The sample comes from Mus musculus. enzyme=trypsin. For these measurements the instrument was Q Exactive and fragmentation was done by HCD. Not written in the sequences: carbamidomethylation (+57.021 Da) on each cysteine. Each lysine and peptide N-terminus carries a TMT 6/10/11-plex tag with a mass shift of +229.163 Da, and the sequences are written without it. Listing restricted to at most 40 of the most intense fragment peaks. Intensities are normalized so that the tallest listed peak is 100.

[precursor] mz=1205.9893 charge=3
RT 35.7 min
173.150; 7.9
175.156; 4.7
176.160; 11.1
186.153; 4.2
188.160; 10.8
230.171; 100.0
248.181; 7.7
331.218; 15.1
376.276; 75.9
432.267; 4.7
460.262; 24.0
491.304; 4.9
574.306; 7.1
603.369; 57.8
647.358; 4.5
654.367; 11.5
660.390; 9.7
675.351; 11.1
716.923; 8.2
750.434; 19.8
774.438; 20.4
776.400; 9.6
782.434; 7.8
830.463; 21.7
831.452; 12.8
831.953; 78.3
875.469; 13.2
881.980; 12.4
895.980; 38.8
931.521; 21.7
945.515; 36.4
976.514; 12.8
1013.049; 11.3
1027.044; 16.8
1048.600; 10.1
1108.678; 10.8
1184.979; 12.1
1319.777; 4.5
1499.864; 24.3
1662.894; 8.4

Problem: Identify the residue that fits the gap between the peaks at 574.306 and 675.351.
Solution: Difference 101.045, in line with threonine (T) (residue mass 101.048).

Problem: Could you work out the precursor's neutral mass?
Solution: 3614.946 Da, the result of (m/z minus 1.00728) times 3.

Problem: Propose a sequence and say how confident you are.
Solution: TEGGTTVTVKDDQVYPM(ox)NPPKYDK (confidence 0.99)

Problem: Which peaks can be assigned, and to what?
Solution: [(376.276, "y1"), (491.304, "y2"), (654.367, "y3"), (1108.678, "y5"), (603.369, "y6^2"), (1319.777, "y7"), (660.390, "y7^2"), (782.434, "y9^2"), (331.218, "b1"), (460.262, "b2"), (574.306, "b4"), (675.351, "b5"), (776.400, "b6"), (875.469, "b7"), (976.514, "b8"), (716.923, "b10^2"), (774.438, "b11^2"), (1662.894, "b12"), (831.953, "b12^2"), (895.980, "b13^2"), (945.515, "b14^2"), (1027.044, "b15^2"), (1499.864, "y9-CH4SO"), (750.434, "y9-CH4SO^2"), (432.267, "a2"), (647.358, "a5"), (830.463, "int(PPKYD)"), (230.171, "cleaved tag")]

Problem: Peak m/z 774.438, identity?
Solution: At m/z 774.438 the ion is b11^2, which denotes the first 11 residues (TEGGTTVTVKD), charge 2+.

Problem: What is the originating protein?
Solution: Myosin-1 (Myh1, Q5SX40), residues 64 to 87.

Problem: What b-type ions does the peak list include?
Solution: b1, b2, b4, b5, b6, b7, b8, b10, b11, b12, b13, b14 and b15.

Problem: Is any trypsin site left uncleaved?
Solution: Missed sites: 2, after K10 and K21.